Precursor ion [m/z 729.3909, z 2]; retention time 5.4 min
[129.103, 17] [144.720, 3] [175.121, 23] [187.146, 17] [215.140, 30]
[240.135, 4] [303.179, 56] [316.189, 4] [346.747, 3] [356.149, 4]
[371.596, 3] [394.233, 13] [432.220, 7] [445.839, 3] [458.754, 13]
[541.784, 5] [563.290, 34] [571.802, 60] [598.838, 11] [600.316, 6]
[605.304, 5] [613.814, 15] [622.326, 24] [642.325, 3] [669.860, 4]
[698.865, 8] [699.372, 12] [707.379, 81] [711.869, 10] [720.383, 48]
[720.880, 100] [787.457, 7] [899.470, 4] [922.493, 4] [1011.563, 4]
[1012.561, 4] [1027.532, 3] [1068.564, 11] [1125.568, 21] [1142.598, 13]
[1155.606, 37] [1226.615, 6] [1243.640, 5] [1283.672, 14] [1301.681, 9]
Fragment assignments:
175.12: y1+
187.15: a2+
215.14: b2+
303.18: y2+
316.19: b3+
356.15: int(PEE)
394.23: y6++
432.22: y3+
458.75: y7++
563.29: y9-NH3++
571.80: y9++
613.81: y10-NH3++
622.33: y10++
669.86: y11-H2O++
720.38: precursor-H2O++
720.88: precursor-NH3++
787.46: y6+
899.47: y7-NH3+
1027.53: y8-H2O+
1125.57: y9-NH3+
1142.60: y9+
1155.61: b10+
1226.62: y10-NH3+
1243.64: y10+
1283.67: b11+
Peptide call: TLTPEEKAREQR - near certain
PTMs: none; Molecular formula: C60H104N20O22; Error: +2.6 ppm; Intensity explained: 73%; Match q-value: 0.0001; From protein: asparagine synthase (glutamine-hydrolyzing) (DEACI_2460, A0A8S0WZ31); Species: Acididesulfobacillus acetoxydans

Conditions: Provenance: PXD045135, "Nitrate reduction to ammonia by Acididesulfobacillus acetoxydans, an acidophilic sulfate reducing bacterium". Sample source (organism): Acididesulfobacillus acetoxydans. Digestion of the proteins employed trypsin. The fragmentation method was HCD, and the measurements were made on Orbitrap Exploris 480.